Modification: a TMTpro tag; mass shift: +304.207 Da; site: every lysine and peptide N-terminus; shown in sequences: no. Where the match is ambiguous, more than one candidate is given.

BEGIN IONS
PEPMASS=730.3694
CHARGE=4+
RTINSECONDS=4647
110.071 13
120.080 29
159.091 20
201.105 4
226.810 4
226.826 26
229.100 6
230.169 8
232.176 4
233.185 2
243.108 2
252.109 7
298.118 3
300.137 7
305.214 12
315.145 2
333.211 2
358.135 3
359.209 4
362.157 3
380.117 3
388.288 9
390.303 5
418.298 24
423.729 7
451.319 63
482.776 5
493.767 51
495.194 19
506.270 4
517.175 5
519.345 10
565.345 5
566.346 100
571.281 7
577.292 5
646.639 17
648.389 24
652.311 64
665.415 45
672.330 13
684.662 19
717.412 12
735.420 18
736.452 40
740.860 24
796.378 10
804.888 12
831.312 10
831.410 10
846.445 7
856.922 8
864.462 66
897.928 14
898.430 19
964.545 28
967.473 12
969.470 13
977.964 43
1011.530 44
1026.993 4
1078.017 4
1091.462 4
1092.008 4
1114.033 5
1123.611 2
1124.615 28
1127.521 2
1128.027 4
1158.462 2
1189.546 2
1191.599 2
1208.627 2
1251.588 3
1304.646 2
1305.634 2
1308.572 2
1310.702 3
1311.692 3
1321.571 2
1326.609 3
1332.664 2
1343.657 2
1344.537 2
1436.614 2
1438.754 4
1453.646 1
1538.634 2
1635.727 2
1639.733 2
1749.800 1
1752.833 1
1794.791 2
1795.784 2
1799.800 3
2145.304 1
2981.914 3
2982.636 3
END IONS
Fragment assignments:
* 566.35 = y2
* 864.46 = b5
* 451.32 = y1
* 665.42 = y3
* 1011.53 = b6
* 977.96 = b13++
* 736.45 = y4
* 120.08 = imm(F)
* 1124.62 = b7
* 964.55 = y6
* 648.39 = b3
* 418.30 = b1
* 740.86 = y10++
* 159.09 = imm(W)
* 898.43 = y12++ M+1
* 735.42 = b4
* 897.93 = y12++
* 110.07 = imm(H)
* 672.33 = y9++
* 305.21 = intact tag
* 717.41 = b4-H2O
* 804.89 = y11++
* 796.38 = y11-NH3++
* 519.35 = b2
* 846.45 = b5-H2O
* 252.11 = int HN
* 300.14 = int PMA
* 229.10 = int PM
* 482.78 = y6++
* 390.30 = a1
* 517.18 = int HNQD[Cation:Na]
* 1092.01 = b15++
* 1128.03 = b16++ M+1
* 1438.75 = b9
* 201.11 = int PM-CO
* 1310.70 = b8
* 380.12 = int NQD[Cation:Na]
* 333.21 = y3++
* 315.15 = int WQ
* 243.11 = int NQ
* 1127.52 = b16++
* 1343.66 = y9
Proposed sequence: ITESEFLWQHNQDPMAVDK with a sodium ion in place of a proton (+21.982 Da) (unlocalised)
Estimated confidence: fairly confident
Neutral mass: 2917.448 Da

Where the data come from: The peptides come from proteins digested with trypsin. The mass spectrometer was Orbitrap Fusion Lumos.